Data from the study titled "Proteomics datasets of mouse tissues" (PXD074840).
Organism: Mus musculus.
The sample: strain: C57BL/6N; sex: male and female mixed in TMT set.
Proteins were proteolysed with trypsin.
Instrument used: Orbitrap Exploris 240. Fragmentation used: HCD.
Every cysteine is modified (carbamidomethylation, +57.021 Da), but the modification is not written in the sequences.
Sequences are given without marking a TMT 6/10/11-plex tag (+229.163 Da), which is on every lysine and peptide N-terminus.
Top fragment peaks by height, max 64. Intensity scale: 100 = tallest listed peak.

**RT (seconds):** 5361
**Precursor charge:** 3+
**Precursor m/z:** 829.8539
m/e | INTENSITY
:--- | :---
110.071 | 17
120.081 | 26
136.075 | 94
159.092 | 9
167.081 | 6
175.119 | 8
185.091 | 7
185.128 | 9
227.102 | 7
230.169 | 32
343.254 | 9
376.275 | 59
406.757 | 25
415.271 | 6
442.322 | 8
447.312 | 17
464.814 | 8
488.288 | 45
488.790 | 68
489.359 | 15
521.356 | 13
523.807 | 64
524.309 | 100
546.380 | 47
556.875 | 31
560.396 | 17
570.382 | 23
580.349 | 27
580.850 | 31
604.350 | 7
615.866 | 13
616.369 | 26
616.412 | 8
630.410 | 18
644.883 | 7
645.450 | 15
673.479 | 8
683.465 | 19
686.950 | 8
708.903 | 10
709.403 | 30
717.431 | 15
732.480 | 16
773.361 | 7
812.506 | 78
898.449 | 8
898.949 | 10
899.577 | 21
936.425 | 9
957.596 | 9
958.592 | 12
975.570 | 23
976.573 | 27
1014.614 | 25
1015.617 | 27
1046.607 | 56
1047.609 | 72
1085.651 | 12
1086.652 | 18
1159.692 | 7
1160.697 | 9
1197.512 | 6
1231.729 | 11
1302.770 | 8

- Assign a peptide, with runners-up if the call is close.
  VKELLAFLSEPEILAK (99%)

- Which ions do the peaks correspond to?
  376.275 y(1), 230.169 cleaved tag, 556.875 b(6)++, 120.081 immonium F, 899.577 y(6), 630.410 b(7)++, 447.312 y(2), 560.396 y(3), 521.356 b(5)++, 686.950 b(8)++, 673.479 y(4), 464.814 b(4)++